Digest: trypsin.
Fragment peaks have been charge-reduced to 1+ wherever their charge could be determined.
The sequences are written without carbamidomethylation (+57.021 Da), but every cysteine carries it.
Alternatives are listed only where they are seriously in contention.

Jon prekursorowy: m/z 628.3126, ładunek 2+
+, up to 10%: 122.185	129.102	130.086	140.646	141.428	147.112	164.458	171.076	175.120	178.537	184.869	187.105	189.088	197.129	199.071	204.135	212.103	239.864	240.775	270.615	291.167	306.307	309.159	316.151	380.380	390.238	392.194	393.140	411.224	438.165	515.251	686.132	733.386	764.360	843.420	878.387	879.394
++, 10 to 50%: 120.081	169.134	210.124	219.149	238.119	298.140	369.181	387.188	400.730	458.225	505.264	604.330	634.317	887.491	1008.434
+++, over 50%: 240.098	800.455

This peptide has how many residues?
Peptide length = 12 residues.

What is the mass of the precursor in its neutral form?
1254.611 Da; that is (m/z − 1.00728) times 2.

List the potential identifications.
[-17.0265]-QQESPVVDVSGK (confidence 99%)

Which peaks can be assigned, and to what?
y1-H2O+	129.102
y1-NH3+	130.086
y1+	147.112
internal PV-CO	169.134
internal PV	197.129
y2+	204.135
a2+	212.103
b2+	240.098
y3+	291.167
y4+	390.238
y8++	400.730
internal PVVD	411.224
b4-H2O+	438.165
y5+	505.264
y6+	604.330
y8+	800.455
y9+	887.491